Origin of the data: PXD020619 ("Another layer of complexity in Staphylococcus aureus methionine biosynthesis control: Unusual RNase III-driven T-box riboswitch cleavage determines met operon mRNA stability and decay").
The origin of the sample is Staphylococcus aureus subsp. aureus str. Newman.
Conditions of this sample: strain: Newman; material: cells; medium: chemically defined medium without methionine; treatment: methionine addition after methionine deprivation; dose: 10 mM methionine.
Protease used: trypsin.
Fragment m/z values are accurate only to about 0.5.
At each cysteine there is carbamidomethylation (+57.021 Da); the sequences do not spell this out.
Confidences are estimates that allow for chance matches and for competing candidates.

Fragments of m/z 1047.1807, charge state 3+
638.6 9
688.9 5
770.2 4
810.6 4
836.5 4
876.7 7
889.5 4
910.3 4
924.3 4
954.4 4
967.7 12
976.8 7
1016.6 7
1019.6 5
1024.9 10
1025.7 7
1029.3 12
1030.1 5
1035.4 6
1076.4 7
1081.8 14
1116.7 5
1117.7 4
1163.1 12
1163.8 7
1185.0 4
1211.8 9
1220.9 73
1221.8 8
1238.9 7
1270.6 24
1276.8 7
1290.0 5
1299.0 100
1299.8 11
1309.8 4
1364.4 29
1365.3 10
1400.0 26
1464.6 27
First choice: VLEAMGVDYIDESEVLTPADEEYHLR[Label:13C(6)15N(4)]K[Label:13C(6)15N(2)]
Match confidence: 90%
Modifications: a heavy SILAC label on R26 and a heavy SILAC label on K27
Calculated monoisotopic mass: 3138.5186 Da
Error: +0.5 ppm
Intensity explained: 68%
Bonds covered: 12 of 26
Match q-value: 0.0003
Organism: Staphylococcus aureus
Observed mass: 3138.520 Da
Residues whose order the peaks leave open: V1-L2, E12-L16, P18-K27
Peak assignments:
mz,ion
638.6,y10++
688.9,y11++
967.7,y16++
1024.9,y17++
1081.8,y18++
1163.1,y19++
1220.9,y20++
1270.6,y21++
1299.0,y22++
1364.4,y23++
1400.0,y24++
1464.6,y25++
1211.8,y20-H2O++